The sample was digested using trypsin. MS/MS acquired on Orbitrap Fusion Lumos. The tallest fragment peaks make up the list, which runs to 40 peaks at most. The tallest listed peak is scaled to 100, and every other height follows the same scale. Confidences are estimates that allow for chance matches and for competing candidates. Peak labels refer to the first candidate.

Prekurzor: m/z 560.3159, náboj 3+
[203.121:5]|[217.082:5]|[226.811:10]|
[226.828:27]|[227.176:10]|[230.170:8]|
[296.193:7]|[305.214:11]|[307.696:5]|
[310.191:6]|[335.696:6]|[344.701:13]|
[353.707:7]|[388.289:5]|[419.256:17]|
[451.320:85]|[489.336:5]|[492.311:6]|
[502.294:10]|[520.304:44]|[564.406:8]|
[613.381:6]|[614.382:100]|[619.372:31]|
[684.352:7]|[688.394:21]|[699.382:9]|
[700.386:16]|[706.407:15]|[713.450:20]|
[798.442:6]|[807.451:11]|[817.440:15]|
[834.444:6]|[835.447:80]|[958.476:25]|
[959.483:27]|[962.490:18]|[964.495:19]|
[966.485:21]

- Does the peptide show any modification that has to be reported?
  Yes - a TMTpro tag on the N-terminus, deamidation on Q5 and a TMTpro tag on K9.

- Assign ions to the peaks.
  451.320	y1 +K(tmtpro)
614.382	y2 +Y
307.696	y2++
713.450	y3 +V
419.256	b1 +(tmtpro)-N
520.304	b2 +T
619.372	b3 +V
706.407	b4 +S
835.447	b5 +Q(deam)
966.485	b6 +M
502.294	b2-H2O
688.394	b4-H2O
817.440	b5-H2O
492.311	a2
807.451	a5
217.082	internal SQ(deam)
305.214	tag ion

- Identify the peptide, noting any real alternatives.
  (tmtpro)-NTVSQ(deam)MVYK(tmtpro)
Assignment confidence: secure, 99%

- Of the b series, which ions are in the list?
  b1, b2, b3, b4, b5 and b6.

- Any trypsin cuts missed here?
  No missed cleavages.

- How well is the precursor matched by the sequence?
  Theory gives m/z 560.3158; the error is then +0.1 ppm.

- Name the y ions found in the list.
  y1, y2 and y3.